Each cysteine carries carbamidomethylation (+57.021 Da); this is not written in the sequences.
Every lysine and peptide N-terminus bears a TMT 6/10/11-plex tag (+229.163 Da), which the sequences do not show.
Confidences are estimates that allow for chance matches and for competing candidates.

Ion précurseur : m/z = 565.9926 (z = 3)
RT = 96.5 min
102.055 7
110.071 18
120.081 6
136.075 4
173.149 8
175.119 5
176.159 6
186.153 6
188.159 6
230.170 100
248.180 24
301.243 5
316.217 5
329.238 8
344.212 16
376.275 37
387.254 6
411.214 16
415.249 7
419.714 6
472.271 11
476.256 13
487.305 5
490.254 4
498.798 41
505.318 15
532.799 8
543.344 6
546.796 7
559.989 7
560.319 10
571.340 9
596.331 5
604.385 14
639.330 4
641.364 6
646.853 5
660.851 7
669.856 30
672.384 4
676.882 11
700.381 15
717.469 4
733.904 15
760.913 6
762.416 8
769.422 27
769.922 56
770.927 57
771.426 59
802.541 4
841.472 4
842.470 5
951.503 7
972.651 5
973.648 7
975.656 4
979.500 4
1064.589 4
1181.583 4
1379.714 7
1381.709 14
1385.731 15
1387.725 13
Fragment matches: -
Plausible peptides: none found
Neutral mass: 1694.956 Da

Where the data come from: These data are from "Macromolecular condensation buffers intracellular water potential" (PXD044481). The sample analysed here came from Mus musculus. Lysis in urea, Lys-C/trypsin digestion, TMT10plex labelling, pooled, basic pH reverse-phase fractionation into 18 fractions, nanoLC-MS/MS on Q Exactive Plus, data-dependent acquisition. Experimental condition: material: primary lung fibroblasts; tmt channels: control, hypoosmotic, hyperosmotic, low temperature, high temperature (duplicates) mixed in one run. Protease: trypsin. Fragmentation technique: HCD.